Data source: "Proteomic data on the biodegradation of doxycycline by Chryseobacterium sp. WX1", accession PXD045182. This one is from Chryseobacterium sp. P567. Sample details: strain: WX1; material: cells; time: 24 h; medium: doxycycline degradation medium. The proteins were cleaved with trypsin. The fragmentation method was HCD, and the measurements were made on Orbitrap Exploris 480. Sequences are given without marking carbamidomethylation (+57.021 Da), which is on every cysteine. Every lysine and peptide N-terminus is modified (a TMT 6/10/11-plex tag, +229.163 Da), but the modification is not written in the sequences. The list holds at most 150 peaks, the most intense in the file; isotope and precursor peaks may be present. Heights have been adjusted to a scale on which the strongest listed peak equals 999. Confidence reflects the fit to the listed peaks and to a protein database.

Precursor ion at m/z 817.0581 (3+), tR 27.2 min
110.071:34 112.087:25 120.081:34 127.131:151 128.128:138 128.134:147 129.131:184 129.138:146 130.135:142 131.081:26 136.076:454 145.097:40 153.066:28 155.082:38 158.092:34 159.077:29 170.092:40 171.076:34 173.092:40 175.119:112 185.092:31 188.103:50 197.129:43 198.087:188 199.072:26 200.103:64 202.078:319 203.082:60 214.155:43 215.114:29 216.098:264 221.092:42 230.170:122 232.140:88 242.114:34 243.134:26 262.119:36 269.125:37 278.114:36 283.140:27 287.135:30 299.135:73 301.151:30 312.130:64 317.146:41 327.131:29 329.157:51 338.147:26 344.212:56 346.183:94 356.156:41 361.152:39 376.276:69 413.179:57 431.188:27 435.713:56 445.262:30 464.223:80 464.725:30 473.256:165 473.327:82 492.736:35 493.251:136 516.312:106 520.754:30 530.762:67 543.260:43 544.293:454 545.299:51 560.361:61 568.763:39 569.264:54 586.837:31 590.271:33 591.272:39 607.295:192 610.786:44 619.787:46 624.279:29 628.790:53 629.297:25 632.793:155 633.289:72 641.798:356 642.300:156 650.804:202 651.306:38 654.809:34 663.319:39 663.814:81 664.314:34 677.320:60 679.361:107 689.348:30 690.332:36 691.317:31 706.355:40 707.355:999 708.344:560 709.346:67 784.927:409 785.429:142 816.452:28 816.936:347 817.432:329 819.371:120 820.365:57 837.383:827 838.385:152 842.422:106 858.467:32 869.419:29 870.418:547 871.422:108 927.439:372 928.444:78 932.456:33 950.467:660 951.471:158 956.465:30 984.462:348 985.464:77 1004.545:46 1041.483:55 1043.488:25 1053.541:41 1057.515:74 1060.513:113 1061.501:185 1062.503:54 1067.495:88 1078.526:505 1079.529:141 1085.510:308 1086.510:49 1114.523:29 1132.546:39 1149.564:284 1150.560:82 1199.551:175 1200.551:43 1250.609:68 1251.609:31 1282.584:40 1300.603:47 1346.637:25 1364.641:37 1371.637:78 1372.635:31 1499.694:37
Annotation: 707.36 (b4) | 837.38 (y7) | 950.47 (y8) | 708.34 (y6) | 870.42 (b5) | 1078.53 (y9) | 544.29 (b3) | 136.08 (immonium Y) | 927.44 (b6) | 984.46 (b7) | 1085.51 (b8) | 1149.56 (y10) | 216.10 (internal TN) | 607.30 (y5) | 198.09 (internal TN-H2O) | 1061.50 (y9-NH3) | 129.13 (tag reporter) | 1199.55 (b9) | 473.26 (b2) | 951.47 (y8 iso1) | 838.39 (y7 iso1) | 127.13 (tag reporter) | 128.13 (tag reporter) | 129.14 (tag reporter) | 130.14 (tag reporter) | 1079.53 (y9 iso1) | 128.13 (tag reporter) | 493.25 (y4) | 230.17 (cleaved tag) | 819.37 (y7-H2O) | 1060.51 (y9-H2O) | 175.12 (y1) | 871.42 (b5 iso1) | 679.36 (a4) | 842.42 (a5) | 346.18 (y3) | 232.14 (y2) | 1067.50 (b8-H2O) | 1150.56 (y10 iso1) | 928.44 (b6 iso1) | 1371.64 (b11) | 985.46 (b7 iso1) | 1057.52 (a8) | 299.14 (internal TNT-H2O) | 1250.61 (y11) | 530.76 (y9-H2O 2+) | 709.35 (y6 iso1) | 200.10 (internal AQ) | 344.21 (b1) | 1062.50 (y9-NH3 iso1) | 329.16 (y3-NH3) | 545.30 (b3 iso1) | 188.10 (internal TN-CO) | 1086.51 (b8 iso1) | 1300.60 (b10) | 1200.55 (b9 iso1) | 221.09 (internal YG) | 317.15 (internal TNT) | 1282.58 (b10-H2O) | 145.10 (internal TA-CO) | 173.09 (internal TA) | 1132.55 (y10-NH3) | 155.08 (internal TA-H2O) | 1499.69 (b12) | 269.13 (internal NTA-H2O) | 278.11 (internal YGG) | 262.12 (internal NF) | 690.33 (b4-NH3) | 120.08 (immonium F) | 158.09 (y1-NH3) | 932.46 (y8-H2O) | 590.27 (y5-NH3) | 691.32 (y6-NH3) | 1251.61 (y11 iso1) | 1372.64 (b11 iso1) | 689.35 (b4-H2O) | 445.26 (a2) | 301.15 (internal TAQ) | 956.47 (a7) | 287.14 (internal NTA) | 327.13 (internal YY) | 159.08 (internal GT) | 215.11 (y2-NH3) | 283.14 (internal TAQ-H2O) | 131.08 (internal GT-CO) | 243.13 (internal IE) | 112.09 (immonium R-NH3) | 1346.64 (y12-H2O)
Best hit: NEAYYGGTNTAQIETNFNGR, 99%
PTMs: only the fixed ones
Share of listed intensity explained: 72%
Order taken from the database: none